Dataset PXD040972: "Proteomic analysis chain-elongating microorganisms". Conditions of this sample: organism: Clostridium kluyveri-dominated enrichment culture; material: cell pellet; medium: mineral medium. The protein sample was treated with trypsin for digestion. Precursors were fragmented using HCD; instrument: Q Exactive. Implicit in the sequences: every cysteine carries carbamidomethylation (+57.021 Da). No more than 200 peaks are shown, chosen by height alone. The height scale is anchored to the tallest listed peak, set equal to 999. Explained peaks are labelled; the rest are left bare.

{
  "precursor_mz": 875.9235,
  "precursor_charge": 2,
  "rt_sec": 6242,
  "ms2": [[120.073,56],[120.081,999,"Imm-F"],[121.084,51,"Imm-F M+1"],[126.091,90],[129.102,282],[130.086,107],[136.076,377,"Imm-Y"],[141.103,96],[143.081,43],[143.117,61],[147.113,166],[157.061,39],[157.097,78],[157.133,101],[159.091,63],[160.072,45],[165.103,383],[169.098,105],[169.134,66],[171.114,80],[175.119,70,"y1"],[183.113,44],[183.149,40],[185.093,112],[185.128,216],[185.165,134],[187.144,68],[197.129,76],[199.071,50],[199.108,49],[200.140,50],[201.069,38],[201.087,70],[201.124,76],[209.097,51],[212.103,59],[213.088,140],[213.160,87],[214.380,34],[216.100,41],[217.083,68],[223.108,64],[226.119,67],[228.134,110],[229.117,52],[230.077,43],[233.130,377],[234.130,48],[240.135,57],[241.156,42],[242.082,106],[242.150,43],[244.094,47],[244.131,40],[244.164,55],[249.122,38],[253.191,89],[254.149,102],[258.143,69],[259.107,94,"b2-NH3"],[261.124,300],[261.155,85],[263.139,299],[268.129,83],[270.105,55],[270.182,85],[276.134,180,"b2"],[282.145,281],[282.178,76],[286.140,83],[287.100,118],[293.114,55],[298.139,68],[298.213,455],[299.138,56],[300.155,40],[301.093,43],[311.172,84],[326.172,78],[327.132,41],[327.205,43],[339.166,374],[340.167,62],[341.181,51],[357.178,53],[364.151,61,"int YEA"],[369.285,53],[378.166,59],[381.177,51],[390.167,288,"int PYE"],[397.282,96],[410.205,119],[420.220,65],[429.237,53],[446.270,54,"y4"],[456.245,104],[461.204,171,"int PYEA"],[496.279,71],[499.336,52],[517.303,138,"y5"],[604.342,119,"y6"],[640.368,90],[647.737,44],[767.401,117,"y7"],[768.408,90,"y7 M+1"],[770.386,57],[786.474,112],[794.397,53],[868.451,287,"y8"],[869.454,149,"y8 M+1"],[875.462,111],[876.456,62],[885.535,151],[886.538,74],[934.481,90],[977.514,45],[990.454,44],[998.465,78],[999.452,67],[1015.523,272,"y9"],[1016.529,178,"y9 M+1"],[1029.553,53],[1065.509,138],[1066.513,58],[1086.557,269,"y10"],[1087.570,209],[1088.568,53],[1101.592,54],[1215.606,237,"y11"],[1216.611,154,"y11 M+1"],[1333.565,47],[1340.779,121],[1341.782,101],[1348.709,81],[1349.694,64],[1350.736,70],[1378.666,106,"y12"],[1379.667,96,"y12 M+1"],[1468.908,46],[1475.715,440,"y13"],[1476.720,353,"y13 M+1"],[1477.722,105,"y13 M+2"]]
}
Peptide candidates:
#1 FQPYEAFTYSAASLR (confidence 99%)
Elemental formula: C82H115N19O24 | Calculated mass: 1749.8362 Da | Precursor error: -2.2 ppm | Intensity explained: 34% | Cleavages seen: 11 of 14 | Observed mass: 1749.832 Da | Order taken from the database: F1-Q2, A12-L14